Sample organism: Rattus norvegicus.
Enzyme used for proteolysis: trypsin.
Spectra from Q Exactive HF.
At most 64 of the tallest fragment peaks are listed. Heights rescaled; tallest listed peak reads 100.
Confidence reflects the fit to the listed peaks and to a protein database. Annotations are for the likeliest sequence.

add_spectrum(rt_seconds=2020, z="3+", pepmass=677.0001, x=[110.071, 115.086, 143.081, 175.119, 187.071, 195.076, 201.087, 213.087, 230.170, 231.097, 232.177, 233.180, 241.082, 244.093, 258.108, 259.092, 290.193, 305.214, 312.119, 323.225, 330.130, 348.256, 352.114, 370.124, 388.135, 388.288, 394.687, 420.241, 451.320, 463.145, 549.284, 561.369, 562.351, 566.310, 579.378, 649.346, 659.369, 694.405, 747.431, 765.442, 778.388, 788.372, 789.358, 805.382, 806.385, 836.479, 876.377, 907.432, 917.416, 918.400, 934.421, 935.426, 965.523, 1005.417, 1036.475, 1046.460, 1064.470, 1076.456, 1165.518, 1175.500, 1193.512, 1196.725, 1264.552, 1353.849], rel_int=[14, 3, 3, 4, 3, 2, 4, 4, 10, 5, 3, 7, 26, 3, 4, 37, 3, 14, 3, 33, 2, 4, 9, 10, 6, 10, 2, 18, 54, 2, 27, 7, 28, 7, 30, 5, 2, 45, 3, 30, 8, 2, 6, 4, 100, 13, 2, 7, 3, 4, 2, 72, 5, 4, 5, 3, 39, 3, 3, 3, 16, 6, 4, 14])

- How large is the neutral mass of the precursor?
  Taking the proton mass 1.00728 off the m/z and then multiplying by 3 gives 2027.978 Da.

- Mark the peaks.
  115.086 is int AA-CO, 143.081 is int AA, 187.071 is int AN(+0.98), 201.087 is int EA, 231.097 is int EE-CO, 241.082 is int EE-H2O, 244.093 is int N(+0.98)Q, 258.108 is int EQ, 259.092 is int EE, 290.193 is y2²⁺, 305.214 is intact tag, 312.119 is int EEA-H2O, 330.130 is int EEA, 370.124 is int EEE-H2O, 388.135 is int EEE, 420.241 is b1, 451.320 is y1, 549.284 is b2, 561.369 is y2-H2O, 562.351 is y2-NH3, 579.378 is y2, 649.346 is a3, 694.405 is y3, 747.431 is y4-H2O, 765.442 is y4, 778.388 is a4, 788.372 is b4-H2O, 789.358 is b4-NH3, 805.382 is y11²⁺, 806.385 is b4, 836.479 is y5, 907.432 is a5, 917.416 is b5-H2O, 918.400 is b5-NH3, 935.426 is b5, 965.523 is y6, 1036.475 is a6, 1046.460 is b6-H2O, 1064.470 is b6, 1165.518 is a7, 1175.500 is b7-H2O, 1193.512 is b7, 1264.552 is b8

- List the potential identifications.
  (+304.21)-DEQEEEEAAN(+0.98)QK(+304.21) [almost certain]

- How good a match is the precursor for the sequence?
  Calculated m/z: 677.0000; error: +0.2 ppm.

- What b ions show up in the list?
  b1, b2, b4, b5, b6, b7 and b8.

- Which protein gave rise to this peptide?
  Voltage-dependent P/Q-type calcium channel subunit alpha-1A (Cacna1a, P54282), residues 728 to 739.

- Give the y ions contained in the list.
  y1, y2, y3, y4, y5, y6 and y11.